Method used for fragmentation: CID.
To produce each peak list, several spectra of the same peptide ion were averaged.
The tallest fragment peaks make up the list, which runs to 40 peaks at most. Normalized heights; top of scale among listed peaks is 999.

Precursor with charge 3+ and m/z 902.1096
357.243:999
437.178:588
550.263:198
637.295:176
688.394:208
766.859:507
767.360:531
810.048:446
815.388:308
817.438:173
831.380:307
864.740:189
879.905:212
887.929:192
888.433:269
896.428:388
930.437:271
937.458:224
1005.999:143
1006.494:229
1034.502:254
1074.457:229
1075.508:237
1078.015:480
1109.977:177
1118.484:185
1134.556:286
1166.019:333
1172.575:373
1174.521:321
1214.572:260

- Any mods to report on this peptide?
  Yes, it carries carbamidomethylation on C3 and carbamidomethylation on C12.

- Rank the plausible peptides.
  LYC[Carbamidomethyl]ISGHVNKPC[Carbamidomethyl]TVEEEMSIPLK
Probability: 99%
Also possible: none in contention

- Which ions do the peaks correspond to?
  * 357.243 = y3
* 437.178 = b3
* 767.360 = y13(2+) iso1
* 766.859 = y13(2+)
* 1078.015 = y19(2+)
* 810.048 = y21(3+)
* 896.428 = precursor-NH3(3+)
* 1172.575 = b10
* 1166.019 = b20-NH3(2+)
* 1174.521 = b20(2+)
* 815.388 = b14(2+)
* 831.380 = b7
* 1134.556 = y20(2+)
* 930.437 = b8
* 888.433 = y15(2+) iso1
* 1214.572 = y21(2+)
* 1034.502 = y18(2+)
* 1075.508 = y9
* 1074.457 = b18(2+)
* 1006.494 = y17(2+) iso1
* 937.458 = y16(2+)
* 879.905 = b15(2+)
* 688.394 = y6
* 550.263 = b4
* 887.929 = y15(2+)
* 637.295 = b5
* 817.438 = y7
* 1005.999 = y17(2+)